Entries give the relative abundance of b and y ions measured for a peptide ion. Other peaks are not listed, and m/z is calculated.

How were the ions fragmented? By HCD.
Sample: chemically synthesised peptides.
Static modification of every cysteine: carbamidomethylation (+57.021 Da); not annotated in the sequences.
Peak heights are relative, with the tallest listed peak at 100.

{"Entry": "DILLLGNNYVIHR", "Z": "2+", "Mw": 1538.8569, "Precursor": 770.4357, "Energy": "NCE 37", "mass_to_charge": [175.119, 229.118, 312.178, 342.202, 425.262, 455.286, 486.754, 524.330, 543.296, 687.394, 801.437, 915.480, 972.501, 1085.585, 1198.669, 1311.753], "h": [22, 100, 16, 73, 14, 10, 2, 9, 2, 8, 7, 10, 69, 46, 18, 4], "ion": ["y1+", "b2+", "y2+", "b3+", "y3+", "b4+", "y8++", "y4+", "y9++", "y5+", "y6+", "y7+", "y8+", "y9+", "y10+", "y11+"]}

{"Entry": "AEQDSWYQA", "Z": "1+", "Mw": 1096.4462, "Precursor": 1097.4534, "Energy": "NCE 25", "mass_to_charge": [201.087, 218.114, 329.146, 381.177, 444.173, 531.205, 567.256, 717.284, 769.315, 880.347, 897.374, 1008.406], "h": [13, 21, 14, 25, 30, 46, 27, 100, 7, 93, 26, 52], "ion": ["b2+", "y2+", "b3+", "y3+", "b4+", "b5+", "y4+", "b6+", "y6+", "b7+", "y7+", "b8+"]}

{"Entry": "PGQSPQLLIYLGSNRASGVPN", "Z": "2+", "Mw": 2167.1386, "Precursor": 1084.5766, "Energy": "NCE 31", "mass_to_charge": [133.061, 155.081, 230.114, 283.140, 329.182, 370.172, 467.225, 595.283, 708.367, 787.438, 814.417, 821.452, 891.979, 899.994, 901.449, 920.489, 934.536, 958.470, 970.023, 1036.050, 1071.554, 1097.599, 1210.683, 1234.617, 1347.702, 1460.786, 1573.870, 1782.950, 1798.981, 1939.040], "h": [5, 7, 100, 70, 7, 76, 13, 27, 42, 4, 8, 50, 7, 10, 15, 15, 41, 77, 42, 8, 48, 15, 10, 97, 64, 36, 11, 9, 22, 6], "ion": ["y1+", "b2+", "y2+", "b3+", "y3+", "b4+", "b5+", "b6+", "b7+", "y15++", "y8+", "b8+", "b17++", "y17++", "y9+", "b18++", "b9+", "y10+", "b19++", "y20++", "y11+", "b10+", "b11+", "y12+", "y13+", "y14+", "y15+", "b17+", "y17+", "b19+"]}

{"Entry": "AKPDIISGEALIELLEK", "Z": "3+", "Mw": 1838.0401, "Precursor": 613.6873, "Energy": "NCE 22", "mass_to_charge": [147.113, 200.139, 276.155, 319.697, 363.213, 372.729, 389.239, 429.271, 456.245, 464.789, 491.764, 502.324, 525.303, 529.311, 548.306, 557.821, 601.337, 604.848, 631.366, 638.387, 657.879, 669.369, 725.419, 725.911, 744.450, 782.441, 820.461, 846.975, 857.534, 911.483, 928.571, 982.520, 1057.614, 1095.604, 1114.635, 1201.667], "h": [11, 23, 18, 2, 3, 27, 13, 26, 19, 13, 43, 19, 14, 1, 29, 2, 5, 10, 69, 14, 2, 11, 6, 7, 100, 7, 12, 2, 33, 19, 15, 40, 2, 17, 3, 4], "ion": ["y1+", "b2+", "y2+", "b6++", "b7++", "y6++", "y3+", "y7++", "b9++", "y8++", "b10++", "y4+", "b5+", "y9++", "b11++", "y10++", "y11++", "b12++", "y5+", "b6+", "y12++", "b13++", "b7+", "b14++", "y6+", "b8+", "y15++", "b16++", "y7+", "b9+", "y8+", "b10+", "y9+", "b11+", "y10+", "y11+"]}